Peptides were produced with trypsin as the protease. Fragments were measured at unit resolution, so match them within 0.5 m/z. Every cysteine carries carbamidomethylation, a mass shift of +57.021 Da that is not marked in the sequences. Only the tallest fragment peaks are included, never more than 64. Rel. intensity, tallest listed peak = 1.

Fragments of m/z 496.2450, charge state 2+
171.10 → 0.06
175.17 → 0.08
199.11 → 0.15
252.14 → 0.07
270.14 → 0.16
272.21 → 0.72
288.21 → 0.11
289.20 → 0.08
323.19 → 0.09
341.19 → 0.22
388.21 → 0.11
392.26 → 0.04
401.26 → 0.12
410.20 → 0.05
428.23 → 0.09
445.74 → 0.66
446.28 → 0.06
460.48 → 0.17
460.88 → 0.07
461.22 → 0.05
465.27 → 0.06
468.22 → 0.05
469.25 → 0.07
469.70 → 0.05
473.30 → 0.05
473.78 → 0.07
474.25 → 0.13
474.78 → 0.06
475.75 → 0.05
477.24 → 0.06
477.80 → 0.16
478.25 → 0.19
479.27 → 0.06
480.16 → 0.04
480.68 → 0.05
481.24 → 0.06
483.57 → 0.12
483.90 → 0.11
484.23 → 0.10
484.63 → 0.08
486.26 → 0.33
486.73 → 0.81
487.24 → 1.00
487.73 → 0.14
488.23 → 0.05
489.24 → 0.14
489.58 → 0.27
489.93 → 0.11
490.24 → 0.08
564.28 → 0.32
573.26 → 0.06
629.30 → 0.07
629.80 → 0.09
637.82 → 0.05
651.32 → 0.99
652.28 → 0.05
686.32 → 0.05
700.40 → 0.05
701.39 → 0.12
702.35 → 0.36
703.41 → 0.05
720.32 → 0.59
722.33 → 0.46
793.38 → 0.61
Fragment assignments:
175.17: y1
272.21: y2
401.26: y3
564.28: y4
651.32: y5
722.33: y6
793.38: y7
445.74: y8 2+
199.11: b2
270.14: b3
341.19: b4
428.23: b5
720.32: b7
388.21: y7-H2O 2+
252.14: b3-H2O
323.19: b4-H2O
410.20: b5-H2O
573.26: b6-H2O
702.35: b7-H2O
171.10: a2
487.24: precursor-H2O 2+
652.28: y5 M+1
703.41: b7-H2O M+1
Putative peptide: TPAASYEPR, probability 99%
Calculated monoisotopic mass: 990.4771 Da | Explained intensity: 61% | Cleavages seen: 8 of 8 | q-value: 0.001 | Observed mass: 990.475 Da | Residues whose order the peaks leave open: none